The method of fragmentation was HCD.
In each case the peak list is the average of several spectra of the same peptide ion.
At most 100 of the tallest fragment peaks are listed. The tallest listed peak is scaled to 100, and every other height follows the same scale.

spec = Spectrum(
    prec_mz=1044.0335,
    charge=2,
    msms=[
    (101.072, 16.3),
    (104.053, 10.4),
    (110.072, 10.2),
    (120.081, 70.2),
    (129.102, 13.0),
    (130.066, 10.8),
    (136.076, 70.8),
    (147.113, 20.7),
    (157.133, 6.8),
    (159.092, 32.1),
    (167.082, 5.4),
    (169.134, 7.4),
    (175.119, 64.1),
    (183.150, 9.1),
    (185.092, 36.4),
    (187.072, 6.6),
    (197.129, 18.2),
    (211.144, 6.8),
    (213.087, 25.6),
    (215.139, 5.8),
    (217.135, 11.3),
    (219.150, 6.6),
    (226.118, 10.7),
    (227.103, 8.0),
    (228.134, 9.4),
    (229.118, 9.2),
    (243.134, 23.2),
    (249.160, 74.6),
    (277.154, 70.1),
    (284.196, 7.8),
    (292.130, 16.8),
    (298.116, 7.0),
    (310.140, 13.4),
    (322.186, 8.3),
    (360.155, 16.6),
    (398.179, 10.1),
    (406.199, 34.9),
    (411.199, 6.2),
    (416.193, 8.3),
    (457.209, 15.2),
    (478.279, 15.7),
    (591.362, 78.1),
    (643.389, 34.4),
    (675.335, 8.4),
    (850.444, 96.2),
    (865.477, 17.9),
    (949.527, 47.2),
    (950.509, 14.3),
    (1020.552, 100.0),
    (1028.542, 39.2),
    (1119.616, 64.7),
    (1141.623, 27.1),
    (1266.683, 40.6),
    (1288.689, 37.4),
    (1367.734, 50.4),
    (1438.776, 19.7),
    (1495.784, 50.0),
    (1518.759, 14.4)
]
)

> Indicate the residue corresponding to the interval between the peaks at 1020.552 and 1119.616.
Taking the difference yields 99.064, in agreement with valine (V), residue mass 99.068.

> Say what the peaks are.
immonium F 120.08; immonium Y 136.08; immonium W 159.09; y(1) 175.12; LE-CO internal 215.14; AVG internal 228.13; DL internal 229.12; LE internal 243.13; a(2) 249.16; b(2) 277.15; y(2) 322.19; b(3) 406.20; WGAT internal 416.19; y(4) 478.28; y(5) 591.36; y(8) 850.44; y(10) 1020.55; y(11) 1119.62; y(12) 1266.68; y(13) 1367.73; y(14) 1438.78; y(15) 1495.78

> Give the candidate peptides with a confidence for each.
YLEWGATFVAVGSDLGVFR
Est. probability: 0.99

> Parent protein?
5-keto-4-deoxy-D-glucarate aldolase (garL, P23522), residues 226 to 244.

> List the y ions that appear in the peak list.
y1, y2, y4, y5, y8, y10, y11, y12, y13, y14 and y15.

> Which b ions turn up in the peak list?
b2 and b3.